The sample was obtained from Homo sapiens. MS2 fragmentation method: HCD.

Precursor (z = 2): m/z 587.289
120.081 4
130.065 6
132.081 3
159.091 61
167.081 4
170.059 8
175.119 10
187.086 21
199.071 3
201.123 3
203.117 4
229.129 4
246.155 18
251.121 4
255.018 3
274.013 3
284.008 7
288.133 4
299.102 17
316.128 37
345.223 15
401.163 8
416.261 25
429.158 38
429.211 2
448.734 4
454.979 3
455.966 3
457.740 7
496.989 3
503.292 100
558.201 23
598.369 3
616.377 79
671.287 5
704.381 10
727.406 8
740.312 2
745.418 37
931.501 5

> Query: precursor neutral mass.
1172.563 Da, calculated as (m/z − 1.00728) × 2.

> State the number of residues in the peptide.
10 amino acid residues.

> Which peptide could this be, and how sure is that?
[Gln->pyro-Glu]-QMWELSAVAR [very strong]

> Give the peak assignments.
175.119 y1+ | 246.155 y2+ | 345.223 y3+ | 416.261 y4+ | 503.292 y5+ | 616.377 y6+ | 745.418 y7+ | 931.501 y8+ | 429.158 b3+ | 558.201 b4+ | 671.287 b5+ | 229.129 y2-NH3+ | 598.369 y6-H2O+ | 727.406 y7-H2O+ | 457.740 y8-NH3++ | 740.312 b6-H2O+ | 401.163 a3+ | 201.123 int LS | 288.133 int WE-CO | 316.128 int WE | 429.211 int WEL | 159.091 immonium W

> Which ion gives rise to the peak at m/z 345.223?
The identity of the m/z 345.223 peak is y3+: the last 3 residues (VAR), charge 1+.

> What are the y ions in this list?
y1, y2, y3, y4, y5, y6, y7 and y8.

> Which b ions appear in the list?
b3, b4 and b5.

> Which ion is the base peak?
The peak at m/z 503.292 belongs to y5+, i.e. the last 5 residues (SAVAR), charge 1+.